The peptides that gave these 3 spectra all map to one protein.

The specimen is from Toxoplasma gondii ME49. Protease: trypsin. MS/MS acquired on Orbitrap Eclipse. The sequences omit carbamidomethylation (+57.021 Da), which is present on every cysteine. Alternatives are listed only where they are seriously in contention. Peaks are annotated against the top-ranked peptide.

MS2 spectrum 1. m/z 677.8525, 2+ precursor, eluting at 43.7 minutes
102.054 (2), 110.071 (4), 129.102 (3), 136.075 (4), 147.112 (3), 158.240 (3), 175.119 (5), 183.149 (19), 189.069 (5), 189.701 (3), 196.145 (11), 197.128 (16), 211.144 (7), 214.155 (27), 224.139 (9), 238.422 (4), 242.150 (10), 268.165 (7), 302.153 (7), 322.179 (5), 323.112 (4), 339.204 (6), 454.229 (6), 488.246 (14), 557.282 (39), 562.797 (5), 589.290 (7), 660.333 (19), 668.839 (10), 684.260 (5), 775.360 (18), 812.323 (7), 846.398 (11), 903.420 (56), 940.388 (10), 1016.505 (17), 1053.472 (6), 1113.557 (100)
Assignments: 1113.56 = y11 | 903.42 = y9 | 557.28 = y11²⁺ | 214.16 = a2 | 660.33 = y6 | 183.15 = LP-CO internal | 775.36 = y7 | 1016.51 = y10 | 488.25 = y4 | 846.40 = y8 | 242.15 = b2 | 224.14 = b2-H2O | 589.29 = y5 | 211.14 = LP internal | 268.17 = PLG internal | 339.20 = b3 | 454.23 = PLGAD internal | 175.12 = y1 | 322.18 = b3-NH3 | 102.05 = imm E
Interpretation: QLPLGADATPSER (0.99)

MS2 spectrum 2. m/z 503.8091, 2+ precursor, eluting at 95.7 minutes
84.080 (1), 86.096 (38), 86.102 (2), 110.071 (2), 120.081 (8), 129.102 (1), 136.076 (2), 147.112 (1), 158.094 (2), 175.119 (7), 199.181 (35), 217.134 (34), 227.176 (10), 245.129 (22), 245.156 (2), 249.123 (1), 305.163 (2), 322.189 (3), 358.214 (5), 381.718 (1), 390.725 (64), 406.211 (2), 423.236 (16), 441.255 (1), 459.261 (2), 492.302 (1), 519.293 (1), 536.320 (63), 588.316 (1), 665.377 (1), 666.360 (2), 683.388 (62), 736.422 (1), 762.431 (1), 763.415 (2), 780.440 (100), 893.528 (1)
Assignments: 780.44 = y6 | 390.73 = y6²⁺ | 536.32 = y4 | 683.39 = y5 | 86.10 = imm L/I | 199.18 = a2 | 217.13 = PF-CO internal | 245.13 = PF internal | 423.24 = y3 | 227.18 = b2 | 120.08 = imm F | 175.12 = y1 | 358.21 = LPF internal | 322.19 = y2 | 763.42 = y6-NH3 | 305.16 = y2-NH3 | 406.21 = y3-NH3 | 666.36 = y5-NH3 | 459.26 = PFLT internal | 158.09 = y1-NH3 | 893.53 = y7 | 762.43 = y6-H2O | 381.72 = y6-H2O²⁺ | 665.38 = y5-H2O | 519.29 = y4-NH3 | 249.12 = TF internal
Interpretation: LLPFLTFR (0.99)

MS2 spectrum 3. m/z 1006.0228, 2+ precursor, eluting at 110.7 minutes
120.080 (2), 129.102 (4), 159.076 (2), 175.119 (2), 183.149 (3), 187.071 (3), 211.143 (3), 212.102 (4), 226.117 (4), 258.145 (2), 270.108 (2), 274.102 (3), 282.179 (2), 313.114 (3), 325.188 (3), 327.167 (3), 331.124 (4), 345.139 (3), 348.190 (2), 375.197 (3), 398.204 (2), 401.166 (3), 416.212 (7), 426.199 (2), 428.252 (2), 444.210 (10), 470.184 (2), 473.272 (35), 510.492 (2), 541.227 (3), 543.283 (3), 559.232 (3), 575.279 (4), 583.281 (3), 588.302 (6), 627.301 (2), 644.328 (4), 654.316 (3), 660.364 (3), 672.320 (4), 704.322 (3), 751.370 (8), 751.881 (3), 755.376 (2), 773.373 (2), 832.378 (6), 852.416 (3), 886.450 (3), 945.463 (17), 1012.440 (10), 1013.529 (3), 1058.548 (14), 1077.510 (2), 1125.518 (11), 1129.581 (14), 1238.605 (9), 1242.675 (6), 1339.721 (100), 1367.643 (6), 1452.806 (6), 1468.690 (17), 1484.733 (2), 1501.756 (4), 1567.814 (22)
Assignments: 1339.72 = y12 | 1567.81 = y14 | 945.46 = y8 | 1058.55 = y9 | 1129.58 = y10 | 444.21 = b5 | 751.37 = b8-H2O | 416.21 = a5 | 1452.81 = y13 | 832.38 = y7 | 1242.68 = y11 | 575.28 = y5 | 672.32 = b7 | 183.15 = LP-CO internal | 654.32 = b7-H2O | 345.14 = b4 | 211.14 = LP internal | 559.23 = b6 | 704.32 = y6 | 541.23 = b6-H2O | 401.17 = EGVD internal | 375.20 = y3 | 270.11 = b3-H2O | 282.18 = PLA internal | 159.08 = b2 | 175.12 = y1 | 426.20 = b5-H2O
Interpretation: ASEGVDLPLAILQEAEAER (0.99)
Probable second peptide in the scan: DASGLVTELLCTYDPQTK [z=2] - 187.07 = b2 | 274.10 = b3 | 331.12 = b4 | 473.27 = y4 | 588.30 = y5 | 644.33 = b7 | 886.45 = b9 | 1012.44 = y8 | 1125.52 = y9 | 1238.61 = y10 | 1367.64 = y11 | 1468.69 = y12

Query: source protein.
AP2 domain transcription factor AP2VIII-4 (AP2VIII4, S8F1W8).